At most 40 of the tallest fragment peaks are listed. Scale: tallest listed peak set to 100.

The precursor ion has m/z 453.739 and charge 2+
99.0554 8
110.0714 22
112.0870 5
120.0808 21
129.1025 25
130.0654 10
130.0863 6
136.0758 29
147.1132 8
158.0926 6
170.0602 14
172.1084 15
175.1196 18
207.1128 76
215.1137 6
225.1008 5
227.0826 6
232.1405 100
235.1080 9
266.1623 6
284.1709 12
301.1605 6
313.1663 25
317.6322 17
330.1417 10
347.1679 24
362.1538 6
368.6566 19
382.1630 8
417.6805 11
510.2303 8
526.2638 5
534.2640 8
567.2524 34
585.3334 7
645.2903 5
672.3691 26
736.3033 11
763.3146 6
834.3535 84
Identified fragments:
* 147.11 = y1
* 284.17 = y2
* 585.33 = y5
* 672.37 = y6
* 235.11 = b2
* 129.10 = y1-H2O
* 130.09 = y1-NH3
* 266.16 = y2-H2O
* 207.11 = a2
* 110.07 = immonium H
* 120.08 = immonium F
Ranking:
1) SFSTSLHK [0.98]
Modified residues: none
Calculated monoisotopic mass: 905.4607 Da
Share of listed intensity explained: 30%
Backbone bonds with an ion: 4 of 7
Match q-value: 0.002
Protein match: HORMA domain-containing protein (A0A8R2AHF2)
Position in protein: 189-196
Organism: Bombyx mori
Residues whose order the peaks leave open: S1-F2, T4-L6

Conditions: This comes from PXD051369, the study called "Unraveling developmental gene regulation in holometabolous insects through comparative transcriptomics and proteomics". The sample originates from Bombyx mori. Conditions of this sample: material: whole animal; time: egg, freshly laid (white); stage: egg. The peptides result from digestion with trypsin. Instrument and fragmentation method: Orbitrap Exploris 480, HCD.